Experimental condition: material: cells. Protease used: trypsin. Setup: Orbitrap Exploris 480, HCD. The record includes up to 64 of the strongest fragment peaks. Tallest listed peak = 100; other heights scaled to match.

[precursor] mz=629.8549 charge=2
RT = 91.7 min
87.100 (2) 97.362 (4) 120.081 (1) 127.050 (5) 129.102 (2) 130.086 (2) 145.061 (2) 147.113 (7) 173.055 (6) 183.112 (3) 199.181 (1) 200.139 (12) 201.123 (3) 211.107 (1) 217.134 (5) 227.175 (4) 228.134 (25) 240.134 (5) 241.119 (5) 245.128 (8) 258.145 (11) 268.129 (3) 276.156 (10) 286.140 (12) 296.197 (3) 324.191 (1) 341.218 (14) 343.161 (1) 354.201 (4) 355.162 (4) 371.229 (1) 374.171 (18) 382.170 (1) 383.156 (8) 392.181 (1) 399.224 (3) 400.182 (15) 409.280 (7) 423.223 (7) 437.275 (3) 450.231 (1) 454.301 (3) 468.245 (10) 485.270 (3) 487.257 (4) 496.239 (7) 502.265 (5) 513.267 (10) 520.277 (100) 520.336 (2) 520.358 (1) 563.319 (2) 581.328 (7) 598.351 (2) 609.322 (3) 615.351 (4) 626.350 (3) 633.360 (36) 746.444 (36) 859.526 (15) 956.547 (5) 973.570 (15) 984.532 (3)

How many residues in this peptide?
Residues: 11.

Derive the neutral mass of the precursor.
From (m/z − 1.00728) × 2 we get 1257.695 Da.

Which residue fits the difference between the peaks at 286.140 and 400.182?
Peak-to-peak difference 114.042; matches asparagine (N), residue mass 114.043.

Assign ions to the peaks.
- 147.11: y1
- 276.16: y2
- 423.22: y3
- 520.28: y4
- 633.36: y5
- 746.44: y6
- 859.53: y7
- 973.57: y8
- 173.06: b2
- 286.14: b3
- 400.18: b4
- 513.27: b5
- 626.35: b6
- 129.10: y1-H2O
- 130.09: y1-NH3
- 502.27: y4-H2O
- 615.35: y5-H2O
- 956.55: y8-NH3
- 268.13: b3-H2O
- 382.17: b4-H2O
- 383.16: b4-NH3
- 496.24: b5-NH3
- 609.32: b6-NH3
- 145.06: a2
- 258.15: a3
- 485.27: a5
- 598.35: a6
- 199.18: internal LL-CO
- 200.14: internal IN-CO
- 217.13: internal PF-CO
- 227.18: internal LL
- 228.13: internal IN
- 245.13: internal PF
- 341.22: internal INL
- 343.16: internal DIN
- 374.17: internal PFE
- 454.30: internal INLL
- 487.26: internal LPFE
- 120.08: imm(F)

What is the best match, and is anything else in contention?
GDINLLLPFEK (confidence 0.99)

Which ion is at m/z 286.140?
m/z: 286.140 | Ion: b3 | Description: the first 3 residues (GDI), charge 1+

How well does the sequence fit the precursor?
The theoretical m/z is 629.8557, which gives an error of -1.3 ppm.

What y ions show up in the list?
y1, y2, y3, y4, y5, y6, y7 and y8.